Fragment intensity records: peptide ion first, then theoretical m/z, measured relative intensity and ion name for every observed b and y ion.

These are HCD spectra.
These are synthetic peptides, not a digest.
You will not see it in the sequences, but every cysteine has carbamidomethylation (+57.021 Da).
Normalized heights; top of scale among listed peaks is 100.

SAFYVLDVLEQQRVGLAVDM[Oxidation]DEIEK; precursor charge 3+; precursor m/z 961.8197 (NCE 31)
147.113 14 y_1
159.076 12 b_2
276.155 19 y_2
306.145 100 b_3
389.239 16 y_3
469.208 32 b_4
518.282 26 y_4
568.277 21 b_5
633.309 7 y_5
681.361 5 b_6
745.880 4 y_13^2+
780.344 17 y_6
796.388 6 b_7
809.909 4 y_14^2+
873.938 10 y_15^2+
895.371 14 y_7
938.459 20 y_16^2+
994.440 7 y_8
995.002 24 y_17^2+
1044.536 18 y_18^2+
1065.477 12 y_9
1102.049 29 y_19^2+
1137.583 2 b_10
1158.591 49 y_20^2+
1178.561 3 y_10
1208.125 25 y_21^2+
1289.657 8 y_22^2+
1334.651 4 y_12
1490.752 4 y_13

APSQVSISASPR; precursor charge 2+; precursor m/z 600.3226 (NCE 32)
169.097 22 b_2
175.119 2 y_1
256.129 8 b_3
272.172 6 y_2
359.204 8 y_3
384.188 22 b_4
430.241 10 y_4
472.762 1 y_9^2+
483.256 11 b_5
517.273 39 y_5
564.804 29 y_11^2+
570.288 3 b_6
630.357 20 y_6
717.389 100 y_7
816.457 47 y_8
928.473 1 b_10
944.516 14 y_9
1031.548 36 y_10
1128.601 1 y_11

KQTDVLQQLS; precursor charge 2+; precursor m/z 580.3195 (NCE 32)
106.050 10 y_1
219.134 23 y_2
257.161 8 b_2
286.656 3 b_5^2+
343.198 15 b_6^2+
347.193 6 y_3
358.208 8 b_3
407.227 16 b_7^2+
471.256 11 b_8^2+
473.235 16 b_4
475.251 2 y_4
527.798 4 b_9^2+
572.304 100 b_5
685.388 95 b_6
813.446 53 b_7
941.505 57 b_8

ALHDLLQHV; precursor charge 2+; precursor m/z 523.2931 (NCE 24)
185.128 4 b_2
255.145 19 y_2
322.187 17 b_3
383.204 4 y_3
431.233 100 y_7^2+
437.214 7 b_4
464.754 31 b_8^2+
487.775 8 y_8^2+
496.288 7 y_4
550.298 7 b_5
609.372 8 y_5
663.382 7 b_6
724.399 20 y_6
791.441 16 b_7
861.458 11 y_7

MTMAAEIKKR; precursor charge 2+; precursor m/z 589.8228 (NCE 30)
175.119 42 y_1
233.095 61 b_2
303.214 15 y_2
364.136 15 b_3
372.740 8 y_6^2+
408.259 21 y_7^2+
431.309 23 y_3
435.173 14 b_4
473.779 93 y_8^2+
524.303 77 y_9^2+
544.393 29 y_4
673.436 42 y_5
744.473 83 y_6
815.510 100 y_7
946.550 98 y_8
1004.527 6 b_9
1047.598 28 y_9

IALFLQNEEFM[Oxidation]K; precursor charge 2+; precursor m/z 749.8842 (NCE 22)
147.113 18 y_1
185.128 64 b_2
294.148 19 y_2
298.213 76 b_3
441.217 31 y_3
445.281 74 b_4
471.205 2 y_7^2+
527.747 11 y_8^2+
558.365 31 b_5
570.259 25 y_4
601.282 31 y_9^2+
657.824 100 y_10^2+
686.424 20 b_6
693.342 16 y_11^2+
699.302 17 y_5
800.466 5 b_7
813.345 55 y_6
929.509 7 b_8
941.403 77 y_7
1054.487 76 y_8
1058.552 9 b_9
1201.556 57 y_9
1205.620 4 b_10
1314.640 16 y_10
1352.656 6 b_11
1385.677 5 y_11

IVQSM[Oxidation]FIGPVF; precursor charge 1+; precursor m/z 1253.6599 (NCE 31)
213.160 13 b_2
341.218 48 b_3
362.207 32 y_3
419.229 48 y_4
428.250 35 b_4
532.313 15 y_5
575.286 52 b_5
679.381 17 y_6
722.354 100 b_6
835.438 14 b_7
892.460 7 b_8

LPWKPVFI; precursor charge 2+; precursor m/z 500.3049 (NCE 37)
132.102 39 y_1
211.144 19 b_2
279.170 100 y_2
397.223 8 b_3
434.758 1 b_7^2+
443.763 39 y_7^2+
475.292 73 y_4
525.318 9 b_4
603.386 33 y_5
622.371 4 b_5
721.440 10 b_6
789.466 20 y_6
868.508 4 b_7
886.519 5 y_7

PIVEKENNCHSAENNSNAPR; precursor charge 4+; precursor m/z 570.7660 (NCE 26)
211.144 27 b_2
272.172 27 y_2
272.646 10 y_5^2+
343.209 50 y_3
436.872 10 b_11^3+
457.252 100 y_4
460.551 10 b_12^3+
503.565 20 b_13^3+
541.579 30 b_14^3+
544.284 53 y_5
579.593 60 b_15^3+
608.604 37 b_16^3+
611.288 10 b_10^2+
646.618 10 b_17^3+
654.804 7 b_11^2+
657.617 7 y_17^3+
658.327 23 y_6
670.297 7 b_18^3+
690.322 7 b_12^2+
690.640 63 y_18^3+
728.335 20 y_19^3+
754.844 17 b_13^2+
772.370 10 y_7
811.865 40 b_14^2+
868.886 33 b_15^2+
901.412 7 y_8
912.402 10 b_16^2+
969.424 3 b_17^2+

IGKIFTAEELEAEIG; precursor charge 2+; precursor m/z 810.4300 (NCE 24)
189.123 29 y_2
299.208 6 b_3
318.166 6 y_3
389.203 6 y_4
412.292 8 b_4
495.269 2 b_9^2+
518.246 3 y_5
551.811 5 b_10^2+
559.360 12 b_5
616.332 18 b_11^2+
631.330 3 y_6
651.851 30 b_12^2+
716.372 100 b_13^2+
731.445 10 b_7
760.372 2 y_7
772.914 26 b_14^2+
860.488 11 b_8
889.415 2 y_8
989.530 11 b_9
1061.500 2 y_10
1102.614 14 b_10
1231.657 16 b_11
1302.694 18 b_12
1431.737 38 b_13